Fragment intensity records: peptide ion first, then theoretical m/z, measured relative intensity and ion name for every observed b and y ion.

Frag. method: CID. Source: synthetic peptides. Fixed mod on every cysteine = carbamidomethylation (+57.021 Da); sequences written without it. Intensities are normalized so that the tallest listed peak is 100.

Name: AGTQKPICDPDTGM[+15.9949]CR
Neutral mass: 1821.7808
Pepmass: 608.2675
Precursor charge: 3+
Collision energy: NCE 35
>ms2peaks
mass=175.119;height=0.1 <y1>
mass=230.114;height=2.4 <b3>
mass=270.107;height=0.8 <y4²⁺>
mass=292.164;height=0.1 <b6²⁺>
mass=320.631;height=4.3 <y5²⁺>
mass=335.150;height=4.8 <y2>
mass=348.706;height=1.1 <b7²⁺>
mass=358.172;height=3.0 <b4>
mass=378.144;height=0.8 <y6²⁺>
mass=426.671;height=100.0 <y7²⁺>
mass=428.721;height=5.8 <b8²⁺>
mass=482.185;height=4.2 <y3>
mass=484.184;height=27.7 <y8²⁺>
mass=486.234;height=29.4 <b9²⁺>
mass=486.267;height=29.4 <b5>
mass=534.761;height=2.9 <b10²⁺>
mass=539.206;height=27.4 <y4>
mass=564.199;height=19.3 <y9²⁺>
mass=583.320;height=19.9 <b6>
mass=592.274;height=14.8 <b11²⁺>
mass=620.741;height=1.7 <y10²⁺>
mass=640.254;height=24.8 <y5>
mass=642.798;height=7.9 <b12²⁺>
mass=669.268;height=17.9 <y11²⁺>
mass=671.309;height=1.3 <b13²⁺>
mass=696.404;height=11.3 <b7>
mass=733.315;height=16.1 <y12²⁺>
mass=744.827;height=2.4 <b14²⁺>
mass=755.281;height=14.2 <y6>
mass=824.842;height=1.1 <b15²⁺>
mass=847.868;height=4.9 <y14²⁺>
mass=852.334;height=60.0 <y7>
mass=856.435;height=9.4 <b8>
mass=967.361;height=16.4 <y8>
mass=971.461;height=39.4 <b9>
mass=1068.514;height=0.3 <b10>
mass=1127.391;height=0.8 <y9>
mass=1183.541;height=0.9 <b11>
mass=1284.589;height=0.1 <b12>
mass=1337.528;height=0.1 <y11>
mass=1341.610;height=0.1 <b13>
mass=1488.646;height=0.1 <b14>

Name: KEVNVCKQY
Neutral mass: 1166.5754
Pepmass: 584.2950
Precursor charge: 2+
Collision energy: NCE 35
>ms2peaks
mass=182.081;height=2.7 <y1>
mass=236.132;height=0.1 <b4²⁺>
mass=258.145;height=6.7 <b2>
mass=310.140;height=12.3 <y2>
mass=349.171;height=0.3 <y5²⁺>
mass=357.213;height=11.6 <b3>
mass=406.192;height=0.5 <y6²⁺>
mass=429.729;height=3.3 <b7²⁺>
mass=438.235;height=22.4 <y3>
mass=471.256;height=6.3 <b4>
mass=493.758;height=80.3 <b8²⁺>
mass=520.247;height=1.5 <y8²⁺>
mass=570.325;height=29.3 <b5>
mass=598.265;height=24.1 <y4>
mass=697.334;height=9.1 <y5>
mass=730.355;height=22.0 <b6>
mass=811.377;height=17.5 <y6>
mass=858.450;height=100.0 <b7>
mass=910.445;height=22.8 <y7>
mass=986.509;height=1.9 <b8>
mass=1039.488;height=21.0 <y8>

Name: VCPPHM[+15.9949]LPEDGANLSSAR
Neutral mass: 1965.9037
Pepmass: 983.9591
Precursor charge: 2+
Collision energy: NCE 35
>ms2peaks
mass=333.188;height=0.2 <y3>
mass=357.159;height=0.4 <b3>
mass=420.220;height=0.4 <y4>
mass=454.212;height=0.2 <b4>
mass=510.241;height=0.1 <y10²⁺>
mass=533.304;height=0.2 <y5>
mass=539.246;height=0.2 <b9²⁺>
mass=591.271;height=0.6 <b5>
mass=615.310;height=0.3 <y12²⁺>
mass=625.271;height=0.1 <b11²⁺>
mass=647.347;height=0.6 <y6>
mass=688.827;height=0.4 <y13²⁺>
mass=717.811;height=0.1 <b13²⁺>
mass=718.384;height=0.4 <y7>
mass=738.306;height=1.1 <b6>
mass=757.357;height=8.6 <y14²⁺>
mass=774.353;height=0.4 <b14²⁺>
mass=775.406;height=9.7 <y8>
mass=805.883;height=1.3 <y15²⁺>
mass=851.390;height=3.9 <b7>
mass=854.410;height=100.0 <y16²⁺>
mass=890.433;height=1.3 <y9>
mass=896.903;height=0.3 <b17²⁺>
mass=934.425;height=3.7 <y17²⁺>
mass=948.443;height=1.8 <b8>
mass=1019.475;height=0.4 <y10>
mass=1077.486;height=1.0 <b9>
mass=1116.528;height=9.2 <y11>
mass=1192.513;height=5.2 <b10>
mass=1229.612;height=3.6 <y12>
mass=1249.534;height=0.1 <b11>
mass=1320.571;height=0.3 <b12>
mass=1376.647;height=1.1 <y13>
mass=1434.614;height=0.2 <b13>
mass=1513.706;height=0.4 <y14>
mass=1547.698;height=0.5 <b14>
mass=1610.759;height=0.8 <y15>
mass=1634.730;height=0.3 <b15>
mass=1707.812;height=4.1 <y16>
mass=1721.762;height=0.1 <b16>
mass=1792.799;height=0.1 <b17>

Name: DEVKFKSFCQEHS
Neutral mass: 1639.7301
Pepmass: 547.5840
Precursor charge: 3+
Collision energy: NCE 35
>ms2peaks
mass=186.579;height=1.7 <y3²⁺>
mass=243.109;height=6.8 <y2>
mass=245.077;height=35.0 <b2>
mass=250.609;height=1.1 <y4²⁺>
mass=310.158;height=2.3 <b5²⁺>
mass=330.624;height=5.6 <y5²⁺>
mass=344.145;height=9.7 <b3>
mass=372.151;height=5.6 <y3>
mass=374.205;height=3.1 <b6²⁺>
mass=417.721;height=13.8 <b7²⁺>
mass=500.210;height=16.6 <y4>
mass=511.722;height=19.4 <y8²⁺>
mass=571.271;height=5.1 <b9²⁺>
mass=585.256;height=53.6 <y9²⁺>
mass=619.309;height=13.1 <b5>
mass=635.300;height=7.9 <b10²⁺>
mass=649.303;height=49.0 <y10²⁺>
mass=660.241;height=22.3 <y5>
mass=698.838;height=100.0 <y11²⁺>
mass=699.822;height=39.5 <b11²⁺>
mass=747.404;height=12.5 <b6>
mass=763.359;height=5.9 <y12²⁺>
mass=768.351;height=30.7 <b12²⁺>
mass=807.309;height=9.9 <y6>
mass=834.436;height=4.6 <b7>
mass=894.341;height=15.6 <y7>
mass=981.504;height=1.4 <b8>
mass=1022.436;height=2.8 <y8>
mass=1141.535;height=0.2 <b9>
mass=1169.504;height=2.7 <y9>
mass=1269.593;height=0.2 <b10>
mass=1398.636;height=0.1 <b11>

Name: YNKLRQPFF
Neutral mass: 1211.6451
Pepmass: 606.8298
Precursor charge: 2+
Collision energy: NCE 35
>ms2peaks
mass=260.150;height=0.9 <b4²⁺>
mass=278.114;height=16.4 <b2>
mass=313.155;height=10.7 <y2>
mass=338.200;height=1.0 <b5²⁺>
mass=402.230;height=3.8 <b6²⁺>
mass=404.229;height=0.2 <y6²⁺>
mass=406.208;height=9.0 <b3>
mass=410.207;height=25.1 <y3>
mass=450.756;height=11.5 <b7²⁺>
mass=468.277;height=59.5 <y7²⁺>
mass=519.293;height=19.1 <b4>
mass=524.290;height=100.0 <b8²⁺>
mass=525.298;height=32.1 <y8²⁺>
mass=538.266;height=6.4 <y4>
mass=675.394;height=19.7 <b5>
mass=694.367;height=53.4 <y5>
mass=803.452;height=52.7 <b6>
mass=807.451;height=75.5 <y6>
mass=900.505;height=2.0 <b7>
mass=935.546;height=27.4 <y7>
mass=1047.573;height=3.0 <b8>
mass=1049.589;height=1.4 <y8>

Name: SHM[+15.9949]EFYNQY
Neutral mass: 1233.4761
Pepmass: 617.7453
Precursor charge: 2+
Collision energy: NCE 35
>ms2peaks
mass=182.081;height=15.5 <y1>
mass=225.098;height=0.8 <b2>
mass=251.092;height=8.3 <b4²⁺>
mass=310.140;height=8.8 <y2>
mass=372.134;height=2.5 <b3>
mass=406.158;height=5.8 <b6²⁺>
mass=424.183;height=15.4 <y3>
mass=463.179;height=9.3 <b7²⁺>
mass=501.176;height=6.5 <b4>
mass=527.208;height=100.0 <b8²⁺>
mass=574.229;height=1.2 <y8²⁺>
mass=587.246;height=29.6 <y4>
mass=648.245;height=24.4 <b5>
mass=734.314;height=4.7 <y5>
mass=811.308;height=38.9 <b6>
mass=863.357;height=0.1 <y6>
mass=925.351;height=23.8 <b7>
mass=1010.392;height=0.8 <y7>
mass=1053.409;height=29.2 <b8>

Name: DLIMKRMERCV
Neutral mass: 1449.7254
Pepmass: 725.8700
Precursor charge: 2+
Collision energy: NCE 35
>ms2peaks
mass=229.118;height=4.0 <b2>
mass=278.117;height=1.7 <y2>
mass=301.173;height=0.4 <b5²⁺>
mass=342.202;height=4.6 <b3>
mass=347.654;height=0.3 <y5²⁺>
mass=379.223;height=0.2 <b6²⁺>
mass=425.705;height=1.3 <y6²⁺>
mass=434.218;height=12.5 <y3>
mass=473.243;height=1.5 <b4>
mass=489.752;height=2.5 <y7²⁺>
mass=509.265;height=2.4 <b8²⁺>
mass=555.272;height=3.4 <y8²⁺>
mass=563.261;height=2.5 <y4>
mass=587.315;height=23.4 <b9²⁺>
mass=601.338;height=2.8 <b5>
mass=611.815;height=3.5 <y9²⁺>
mass=667.331;height=25.9 <b10²⁺>
mass=668.357;height=100.0 <y10²⁺>
mass=694.301;height=18.7 <y5>
mass=757.439;height=3.2 <b6>
mass=850.402;height=2.1 <y6>
mass=888.479;height=1.8 <b7>
mass=978.497;height=0.9 <y7>
mass=1017.522;height=15.7 <b8>
mass=1109.538;height=0.8 <y8>
mass=1173.623;height=0.3 <b9>
mass=1222.622;height=0.1 <y9>
mass=1333.654;height=0.1 <b10>
mass=1335.706;height=0.1 <y10>

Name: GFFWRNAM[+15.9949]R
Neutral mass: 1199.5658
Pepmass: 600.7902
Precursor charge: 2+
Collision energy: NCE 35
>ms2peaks
mass=175.119;height=31.3 <y1>
mass=205.097;height=15.8 <b2>
mass=254.121;height=1.8 <y4²⁺>
mass=322.154;height=6.8 <y2>
mass=332.171;height=11.7 <y5²⁺>
mass=352.166;height=31.1 <b3>
mass=393.191;height=23.2 <y3>
mass=404.698;height=5.3 <b6²⁺>
mass=425.211;height=12.5 <y6²⁺>
mass=440.217;height=4.7 <b7²⁺>
mass=498.745;height=22.8 <y7²⁺>
mass=507.234;height=52.1 <y4>
mass=513.734;height=11.6 <b8²⁺>
mass=538.245;height=25.8 <b4>
mass=572.279;height=99.9 <y8²⁺>
mass=663.336;height=2.2 <y5>
mass=694.346;height=50.5 <b5>
mass=808.389;height=16.5 <b6>
mass=849.415;height=2.9 <y6>
mass=879.426;height=41.6 <b7>
mass=996.483;height=2.2 <y7>
mass=1026.461;height=100.0 <b8>

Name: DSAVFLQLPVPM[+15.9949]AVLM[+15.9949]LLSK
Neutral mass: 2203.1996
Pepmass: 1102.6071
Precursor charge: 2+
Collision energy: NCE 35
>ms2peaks
mass=347.229;height=1.5 <y3>
mass=373.172;height=1.4 <b4>
mass=460.313;height=1.4 <y4>
mass=520.240;height=2.5 <b5>
mass=607.348;height=1.4 <y5>
mass=617.351;height=2.0 <y11²⁺>
mass=633.324;height=6.8 <b6>
mass=665.877;height=1.0 <y12²⁺>
mass=720.432;height=3.1 <y6>
mass=722.419;height=1.2 <y13²⁺>
mass=761.383;height=10.2 <b7>
mass=786.449;height=0.9 <y14²⁺>
mass=819.501;height=1.0 <y7>
mass=842.991;height=3.5 <y15²⁺>
mass=874.467;height=45.5 <b8>
mass=890.538;height=1.3 <y8>
mass=916.525;height=5.2 <y16²⁺>
mass=966.059;height=1.2 <y17²⁺>
mass=971.520;height=6.8 <b9>
mass=1001.578;height=1.4 <y18²⁺>
mass=1037.573;height=0.7 <y9>
mass=1045.094;height=0.8 <y19²⁺>
mass=1070.588;height=16.2 <b10>
mass=1134.626;height=27.9 <y10>
mass=1233.695;height=2.2 <y11>
mass=1314.676;height=1.7 <b12>
mass=1330.747;height=100.0 <y12>
mass=1385.713;height=0.3 <b13>
mass=1443.831;height=19.4 <y13>
mass=1484.782;height=1.4 <b14>
mass=1571.890;height=6.0 <y14>
mass=1597.866;height=0.7 <b15>
mass=1684.974;height=2.5 <y15>
mass=1832.042;height=0.9 <y16>
mass=1857.985;height=0.9 <b17>
mass=1971.069;height=1.5 <b18>